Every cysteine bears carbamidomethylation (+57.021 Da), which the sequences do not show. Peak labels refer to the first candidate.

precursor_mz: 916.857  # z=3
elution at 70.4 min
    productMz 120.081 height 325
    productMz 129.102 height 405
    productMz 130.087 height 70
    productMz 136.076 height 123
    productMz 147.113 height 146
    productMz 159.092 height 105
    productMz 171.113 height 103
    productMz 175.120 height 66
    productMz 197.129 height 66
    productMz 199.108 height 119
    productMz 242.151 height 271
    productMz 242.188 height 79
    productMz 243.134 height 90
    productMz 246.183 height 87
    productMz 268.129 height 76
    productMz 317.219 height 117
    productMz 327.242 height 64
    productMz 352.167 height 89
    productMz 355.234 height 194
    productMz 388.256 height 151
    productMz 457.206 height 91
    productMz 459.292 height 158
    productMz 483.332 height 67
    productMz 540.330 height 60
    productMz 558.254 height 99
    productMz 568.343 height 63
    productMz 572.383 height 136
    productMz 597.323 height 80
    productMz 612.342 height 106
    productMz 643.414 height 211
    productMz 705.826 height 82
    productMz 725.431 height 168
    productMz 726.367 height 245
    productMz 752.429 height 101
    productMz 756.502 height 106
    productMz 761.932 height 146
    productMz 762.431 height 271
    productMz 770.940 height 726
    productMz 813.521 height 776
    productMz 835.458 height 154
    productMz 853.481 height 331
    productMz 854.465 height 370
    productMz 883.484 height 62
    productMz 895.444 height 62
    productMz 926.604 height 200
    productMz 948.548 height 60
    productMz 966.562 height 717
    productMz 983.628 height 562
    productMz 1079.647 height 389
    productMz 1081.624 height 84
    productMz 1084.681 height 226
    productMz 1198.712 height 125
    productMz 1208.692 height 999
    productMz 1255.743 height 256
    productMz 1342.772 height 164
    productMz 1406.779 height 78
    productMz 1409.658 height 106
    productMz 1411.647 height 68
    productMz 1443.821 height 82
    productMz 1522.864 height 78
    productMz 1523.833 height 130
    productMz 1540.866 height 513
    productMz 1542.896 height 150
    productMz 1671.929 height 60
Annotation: y1+ = 147.113, y2+ = 246.183, y3+ = 317.219, y4+ = 388.256, y5+ = 459.292, y6+ = 572.383, y7+ = 643.414, y8+ = 756.502, y9+ = 813.521, y10+ = 926.604, y11+ = 983.628, y12+ = 1084.681, y13+ = 1198.712, y14+ = 1255.743, y15+ = 1342.772, y16+ = 1443.821, y17+ = 1540.866, y17++ = 770.940, y18++ = 835.458, y20++ = 948.548, b3+ = 242.151, b4+ = 355.234, b5+ = 483.332, b8+ = 752.429, b9+ = 853.481, b10+ = 966.562, b11+ = 1079.647, b11++ = 540.330, b12+ = 1208.692, b14+ = 1406.779, b18++ = 883.484, y1-H2O+ = 129.102, y1-NH3+ = 130.087, y17-H2O+ = 1522.864, y17-NH3+ = 1523.833, y17-H2O++ = 761.932, y17-NH3++ = 762.431, a4+ = 327.242, internal GL = 171.113, internal PT = 199.108, internal LK = 242.188, internal IE = 243.134, internal PTSGN = 457.206, internal PTSGNT = 558.254, internal PGDTII = 597.323
Ranking:
1) AGLLKPGDTIIEPTSGNTGIGLALAAAVK (confident)
Backbone bonds with an ion: 24 of 28
Species: Scophthalmus maximus
Residues the ladder does not order: A1-L3, P6-D8

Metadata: Derived from Scophthalmus maximus. The sample: material: liver lipid droplets; time: 48 hours post-injection; treatment: PBS injection (control). The peptides come from proteins digested with trypsin. Instrument = Q Exactive HF; fragmentation = HCD.